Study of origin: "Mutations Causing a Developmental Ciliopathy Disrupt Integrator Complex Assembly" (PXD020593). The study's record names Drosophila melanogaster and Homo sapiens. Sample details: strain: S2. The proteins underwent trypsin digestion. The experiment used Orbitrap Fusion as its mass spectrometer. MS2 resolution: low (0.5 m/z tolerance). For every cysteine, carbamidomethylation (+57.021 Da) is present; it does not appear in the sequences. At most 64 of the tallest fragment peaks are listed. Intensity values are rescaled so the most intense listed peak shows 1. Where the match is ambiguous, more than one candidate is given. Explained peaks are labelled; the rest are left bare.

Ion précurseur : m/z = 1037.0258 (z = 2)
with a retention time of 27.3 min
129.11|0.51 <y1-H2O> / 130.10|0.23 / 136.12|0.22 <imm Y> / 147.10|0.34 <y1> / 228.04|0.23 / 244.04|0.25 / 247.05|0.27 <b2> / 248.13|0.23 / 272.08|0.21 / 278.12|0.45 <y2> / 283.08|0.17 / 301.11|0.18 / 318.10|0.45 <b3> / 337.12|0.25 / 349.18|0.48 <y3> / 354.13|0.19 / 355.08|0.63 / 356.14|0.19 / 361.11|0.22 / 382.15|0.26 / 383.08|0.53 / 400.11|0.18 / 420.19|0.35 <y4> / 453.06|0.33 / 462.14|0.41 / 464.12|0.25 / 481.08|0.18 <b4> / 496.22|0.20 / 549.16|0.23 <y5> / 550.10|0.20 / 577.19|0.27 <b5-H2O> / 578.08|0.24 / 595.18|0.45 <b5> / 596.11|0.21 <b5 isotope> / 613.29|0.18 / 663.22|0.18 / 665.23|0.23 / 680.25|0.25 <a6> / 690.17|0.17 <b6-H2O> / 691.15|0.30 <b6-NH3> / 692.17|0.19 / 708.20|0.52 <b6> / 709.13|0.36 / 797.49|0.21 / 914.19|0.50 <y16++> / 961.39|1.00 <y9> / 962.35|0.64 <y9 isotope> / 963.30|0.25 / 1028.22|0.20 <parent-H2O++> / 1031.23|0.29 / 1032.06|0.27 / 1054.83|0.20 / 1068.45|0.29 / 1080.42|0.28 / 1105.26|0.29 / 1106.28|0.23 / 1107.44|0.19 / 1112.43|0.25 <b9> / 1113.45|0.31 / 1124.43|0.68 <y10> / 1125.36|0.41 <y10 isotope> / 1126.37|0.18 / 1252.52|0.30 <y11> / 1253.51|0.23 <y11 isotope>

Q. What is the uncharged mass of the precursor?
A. Multiplying (m/z − 1.00728) by 2 gives a neutral mass of 2072.037 Da.

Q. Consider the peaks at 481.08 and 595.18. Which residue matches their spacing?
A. The match is asparagine (N): gap 114.10, residue mass 114.04.

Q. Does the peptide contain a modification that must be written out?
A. The answer is no.

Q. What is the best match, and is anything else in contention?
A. MDAYNIIKYPLTTEAAMK
Conf.: confident, 99%

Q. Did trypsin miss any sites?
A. n = 1; after K8.

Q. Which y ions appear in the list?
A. y1, y2, y3, y4, y5, y9, y10, y11 and y16.